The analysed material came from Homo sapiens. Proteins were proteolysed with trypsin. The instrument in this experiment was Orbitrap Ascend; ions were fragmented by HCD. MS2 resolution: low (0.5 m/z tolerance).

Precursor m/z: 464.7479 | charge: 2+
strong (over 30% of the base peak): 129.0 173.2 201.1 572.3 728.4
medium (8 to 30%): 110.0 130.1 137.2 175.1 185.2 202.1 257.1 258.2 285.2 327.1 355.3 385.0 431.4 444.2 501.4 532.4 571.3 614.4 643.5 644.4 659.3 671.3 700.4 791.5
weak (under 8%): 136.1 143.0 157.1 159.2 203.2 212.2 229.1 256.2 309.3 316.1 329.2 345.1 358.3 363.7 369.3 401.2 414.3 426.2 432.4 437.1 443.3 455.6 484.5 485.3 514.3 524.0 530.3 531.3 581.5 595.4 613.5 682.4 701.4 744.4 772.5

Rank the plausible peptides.
SLGVQVC(cam)R(+10) [confident]

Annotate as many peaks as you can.
mz,ion
173.2,a2
185.2,y1
201.1,b2
258.2,b3
327.1,y2-H2O
345.1,y2
426.2,y3-H2O
444.2,y3
485.3,b5
572.3,y4
671.3,y5
728.4,y6
744.4,b7

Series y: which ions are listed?
y1, y2, y3, y4, y5 and y6.

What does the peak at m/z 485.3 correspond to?
m/z 485.3 = b5; the first 5 residues (SLGVQ), charge 1+.